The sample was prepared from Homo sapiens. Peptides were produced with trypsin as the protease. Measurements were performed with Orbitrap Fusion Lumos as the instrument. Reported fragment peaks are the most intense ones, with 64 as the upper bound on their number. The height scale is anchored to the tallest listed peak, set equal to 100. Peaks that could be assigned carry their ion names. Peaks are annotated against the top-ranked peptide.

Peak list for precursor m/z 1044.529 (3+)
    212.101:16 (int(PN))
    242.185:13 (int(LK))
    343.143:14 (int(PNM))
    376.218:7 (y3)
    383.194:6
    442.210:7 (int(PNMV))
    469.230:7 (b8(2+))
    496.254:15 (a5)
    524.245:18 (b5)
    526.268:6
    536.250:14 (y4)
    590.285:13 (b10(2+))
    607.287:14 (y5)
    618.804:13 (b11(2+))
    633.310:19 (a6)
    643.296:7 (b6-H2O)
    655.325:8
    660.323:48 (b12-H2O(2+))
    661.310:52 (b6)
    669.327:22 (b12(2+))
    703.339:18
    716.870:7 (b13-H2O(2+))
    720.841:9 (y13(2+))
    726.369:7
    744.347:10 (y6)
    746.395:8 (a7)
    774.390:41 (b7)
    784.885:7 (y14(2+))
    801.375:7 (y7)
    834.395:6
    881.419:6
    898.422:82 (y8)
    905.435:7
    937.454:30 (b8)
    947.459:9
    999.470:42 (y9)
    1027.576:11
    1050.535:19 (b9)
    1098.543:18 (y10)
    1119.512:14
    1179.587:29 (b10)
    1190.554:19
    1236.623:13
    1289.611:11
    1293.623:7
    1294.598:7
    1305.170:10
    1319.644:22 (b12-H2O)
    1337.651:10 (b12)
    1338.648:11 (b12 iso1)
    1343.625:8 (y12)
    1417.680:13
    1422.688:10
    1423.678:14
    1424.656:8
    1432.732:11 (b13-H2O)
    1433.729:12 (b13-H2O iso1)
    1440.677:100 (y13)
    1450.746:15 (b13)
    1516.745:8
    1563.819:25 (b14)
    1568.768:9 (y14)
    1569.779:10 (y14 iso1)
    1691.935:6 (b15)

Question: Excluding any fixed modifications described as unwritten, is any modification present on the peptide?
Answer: Yes. Modification list: carbamidomethylation on C25.

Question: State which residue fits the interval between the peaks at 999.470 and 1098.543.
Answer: The gap is 99.073, which matches valine (V), residue mass 99.068.

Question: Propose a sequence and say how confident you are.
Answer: ALSDHHIYLEGTLLKPNMVTPGHAC(+57.02)TQK [near certain, 99%]